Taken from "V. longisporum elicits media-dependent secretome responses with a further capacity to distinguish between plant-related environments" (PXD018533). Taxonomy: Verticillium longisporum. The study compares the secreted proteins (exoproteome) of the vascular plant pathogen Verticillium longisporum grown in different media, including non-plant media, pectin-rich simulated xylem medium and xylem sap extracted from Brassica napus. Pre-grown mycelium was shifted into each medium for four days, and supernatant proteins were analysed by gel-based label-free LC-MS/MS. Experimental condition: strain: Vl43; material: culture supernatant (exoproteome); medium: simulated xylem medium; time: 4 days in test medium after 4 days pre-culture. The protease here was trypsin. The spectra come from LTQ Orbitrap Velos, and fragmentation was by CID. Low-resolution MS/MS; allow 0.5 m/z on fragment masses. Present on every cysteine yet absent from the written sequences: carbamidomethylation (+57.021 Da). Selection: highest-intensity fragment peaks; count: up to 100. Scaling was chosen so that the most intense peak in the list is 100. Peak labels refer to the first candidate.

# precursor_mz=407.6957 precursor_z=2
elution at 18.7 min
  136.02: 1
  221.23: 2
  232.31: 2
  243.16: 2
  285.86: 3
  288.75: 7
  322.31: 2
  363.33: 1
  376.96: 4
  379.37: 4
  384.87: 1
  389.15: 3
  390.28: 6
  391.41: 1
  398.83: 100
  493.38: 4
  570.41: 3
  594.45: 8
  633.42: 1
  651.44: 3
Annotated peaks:
ion	m/z
b2	221.23
y2	232.31
y5-H2O 2+	288.75
b3	322.31
y3	379.37
precursor-H2O 2+	398.83
y4	493.38
y5	594.45
y6-H2O	633.42
y6	651.44
Potential peptides:
- YGTNFGR, 99%
Molecular formula: C36H51N11O11
Monoisotopic mass: 813.3770 Da
Precursor mass error: -0.1 ppm
Explained intensity: 84%
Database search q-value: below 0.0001
Order not fixed by the main ion series: G6-R7